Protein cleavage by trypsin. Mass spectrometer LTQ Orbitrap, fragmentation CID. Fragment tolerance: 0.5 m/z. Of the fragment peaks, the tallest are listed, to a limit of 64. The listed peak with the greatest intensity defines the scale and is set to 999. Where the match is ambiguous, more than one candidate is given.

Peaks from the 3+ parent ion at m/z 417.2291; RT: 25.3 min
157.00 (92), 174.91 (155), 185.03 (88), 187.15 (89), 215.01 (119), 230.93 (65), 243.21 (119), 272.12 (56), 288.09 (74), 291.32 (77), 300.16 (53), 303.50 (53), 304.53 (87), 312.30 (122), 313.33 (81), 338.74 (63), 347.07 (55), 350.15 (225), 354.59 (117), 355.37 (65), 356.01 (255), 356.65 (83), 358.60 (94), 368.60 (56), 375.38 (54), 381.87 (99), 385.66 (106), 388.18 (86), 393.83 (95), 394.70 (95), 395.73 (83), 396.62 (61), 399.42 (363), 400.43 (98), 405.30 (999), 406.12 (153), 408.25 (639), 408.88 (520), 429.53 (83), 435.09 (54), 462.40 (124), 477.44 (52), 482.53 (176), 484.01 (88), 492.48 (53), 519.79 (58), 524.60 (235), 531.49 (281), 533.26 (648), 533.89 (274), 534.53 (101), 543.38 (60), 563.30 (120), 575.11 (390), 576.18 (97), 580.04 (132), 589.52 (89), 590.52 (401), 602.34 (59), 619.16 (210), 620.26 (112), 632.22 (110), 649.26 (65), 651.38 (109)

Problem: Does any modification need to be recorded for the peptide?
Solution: The answer is no.

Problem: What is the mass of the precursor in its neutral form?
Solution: 1248.665 Da, calculated as (m/z − 1.00728) × 3.

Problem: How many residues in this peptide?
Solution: 12 residues in total.

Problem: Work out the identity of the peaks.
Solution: 462.40 is y4; 533.26 is y5 +A; 524.60 is y10²⁺; 575.11 is y11²⁺ +T

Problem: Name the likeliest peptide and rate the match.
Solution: TTVTQSVADSLK
Confidence: 0.99

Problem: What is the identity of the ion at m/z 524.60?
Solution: For m/z 524.60, the assignment is y10²⁺: the last 10 residues (VTQSVADSLK), charge 2+.

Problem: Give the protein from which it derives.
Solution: UMP-CMP kinase 2, mitochondrial (CMPK2, Q5EBM0), residues 266 to 277.